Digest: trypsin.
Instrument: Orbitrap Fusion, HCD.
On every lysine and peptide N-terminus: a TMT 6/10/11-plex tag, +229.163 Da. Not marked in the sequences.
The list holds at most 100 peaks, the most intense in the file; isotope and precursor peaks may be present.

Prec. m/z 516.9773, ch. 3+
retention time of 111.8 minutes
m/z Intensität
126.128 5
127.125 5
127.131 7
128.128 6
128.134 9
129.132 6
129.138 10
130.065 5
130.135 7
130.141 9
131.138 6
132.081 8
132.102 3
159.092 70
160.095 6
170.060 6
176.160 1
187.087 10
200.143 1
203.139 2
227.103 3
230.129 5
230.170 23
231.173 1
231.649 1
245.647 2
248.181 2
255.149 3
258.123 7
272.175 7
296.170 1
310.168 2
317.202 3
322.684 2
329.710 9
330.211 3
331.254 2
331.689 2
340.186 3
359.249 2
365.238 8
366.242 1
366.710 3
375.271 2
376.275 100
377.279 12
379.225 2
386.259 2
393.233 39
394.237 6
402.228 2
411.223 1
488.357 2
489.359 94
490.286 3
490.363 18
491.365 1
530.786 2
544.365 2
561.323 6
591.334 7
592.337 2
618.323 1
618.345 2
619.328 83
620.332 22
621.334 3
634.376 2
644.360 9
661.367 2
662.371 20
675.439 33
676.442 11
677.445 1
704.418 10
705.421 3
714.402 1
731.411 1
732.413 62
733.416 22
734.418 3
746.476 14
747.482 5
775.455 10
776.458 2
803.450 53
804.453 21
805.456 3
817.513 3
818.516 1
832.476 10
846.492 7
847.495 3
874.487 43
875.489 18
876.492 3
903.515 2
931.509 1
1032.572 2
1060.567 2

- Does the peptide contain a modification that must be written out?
  Nope.

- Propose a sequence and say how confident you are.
  YPELAAWIK
Confidence in the match: almost certain, 99%

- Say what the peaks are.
  376.275 [y1]; 489.359 [y2]; 619.328 [b3]; 159.092 [Imm-W]; 732.413 [b4]; 803.450 [b5]; 874.487 [b6]; 393.233 [b1]; 675.439 [y3]; 230.170 [tag ion]; 620.332 [b3 13C]; 733.416 [b4 13C]; 804.453 [b5 13C]; 490.363 [y2 13C]; 875.489 [b6 13C]; 746.476 [y4]; 377.279 [y1 13C]; 676.442 [y3 13C]; 704.418 [a4]; 129.138 [reporter ion]; 775.455 [a5]; 130.141 [reporter ion]; 329.710 [y3-NH3 2+]; 128.134 [reporter ion]; 365.238 [a1]; 591.334 [a3]; 130.135 [reporter ion]; 127.131 [reporter ion]; 258.123 [int. AW]; 846.492 [a6]; 128.128 [reporter ion]; 129.132 [reporter ion]; 131.138 [reporter ion]; 394.237 [b1 13C]; 160.095 [Imm-W 13C]; 127.125 [reporter ion]; 230.129 [int. AW-CO]; 126.128 [reporter ion]; 747.482 [y4 13C]; 817.513 [y5]; 705.421 [a4 13C]; 330.211 [y3-NH3 2+ 13C]; 805.456 [b5 13C2]; 734.418 [b4 13C2]; 876.492 [b6 13C2]; 847.495 [a6 13C]; 227.103 [int. PE]; 490.286 [b2]; 340.186 [int. PEL]; 621.334 [b3 13C2]; 776.458 [a5 13C]; 1032.572 [a7]; 1060.567 [b7]; 592.337 [a3 13C]; 359.249 [y1-NH3]; 491.365 [y2 13C2]; 411.223 [int. PELA]; 231.173 [tag ion 13C]; 366.242 [a1 13C]; 677.445 [y3 13C2]; 714.402 [b4-H2O]; 818.516 [y5 13C]